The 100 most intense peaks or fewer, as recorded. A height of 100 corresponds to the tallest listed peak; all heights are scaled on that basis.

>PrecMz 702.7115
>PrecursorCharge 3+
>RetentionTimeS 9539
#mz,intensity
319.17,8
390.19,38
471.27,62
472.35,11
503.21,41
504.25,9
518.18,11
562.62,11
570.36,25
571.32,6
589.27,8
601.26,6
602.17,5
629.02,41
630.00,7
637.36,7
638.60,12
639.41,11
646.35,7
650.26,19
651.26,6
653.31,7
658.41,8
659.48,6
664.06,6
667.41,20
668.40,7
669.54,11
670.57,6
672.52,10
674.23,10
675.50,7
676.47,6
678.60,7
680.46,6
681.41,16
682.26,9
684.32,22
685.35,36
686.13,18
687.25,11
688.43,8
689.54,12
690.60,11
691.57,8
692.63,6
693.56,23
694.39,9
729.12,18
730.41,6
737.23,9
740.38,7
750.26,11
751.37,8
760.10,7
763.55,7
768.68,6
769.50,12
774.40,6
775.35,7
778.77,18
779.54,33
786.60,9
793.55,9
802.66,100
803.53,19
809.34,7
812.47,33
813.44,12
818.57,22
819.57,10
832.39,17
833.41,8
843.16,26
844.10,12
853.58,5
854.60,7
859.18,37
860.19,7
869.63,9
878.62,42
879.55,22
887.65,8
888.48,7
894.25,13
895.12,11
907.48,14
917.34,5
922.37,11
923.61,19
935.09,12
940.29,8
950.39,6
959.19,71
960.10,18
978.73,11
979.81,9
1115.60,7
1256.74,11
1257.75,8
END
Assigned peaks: y4 (471.27); y5 (570.36); y7 (812.47); y11 (1256.74); y11++ (629.02); y12++ (685.35); y13++ (729.12); y14++ (802.66); y15++ (859.18); y17++ (959.19); b2 (319.17); b3 (390.19); b4 (503.21); b5 (650.26); b6 (737.23); b14++ (818.57); y6-H2O (681.41); b7-H2O (832.39); b10-H2O++ (589.27); y4 M+1 (472.35); b4 M+1 (504.25); b5 M+1 (651.26); y6-H2O M+1 (682.26); y7 M+1 (813.44); b7-H2O M+1 (833.41); y11 M+1 (1257.75)
Leading candidate: (ac)-M(ox)EAIFSIPFTVLEVPNLK (prob. 0.99)
Calculated monoisotopic mass: 2105.1119 Da
Precursor mass error: +0.4 ppm
Protein's organism: Magallana gigas
Neutral mass: 2105.113 Da

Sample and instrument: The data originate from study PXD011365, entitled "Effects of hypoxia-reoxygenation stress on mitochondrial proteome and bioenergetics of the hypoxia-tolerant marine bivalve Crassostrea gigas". The analysed material came from Magallana gigas. Recorded for this sample: material: gill mitochondria; extract: phosphoprotein-enriched mitochondrial proteins. The proteins had been digested by trypsin. Spectra were acquired by CID fragmentation. Fragment m/z values are accurate only to about 0.5.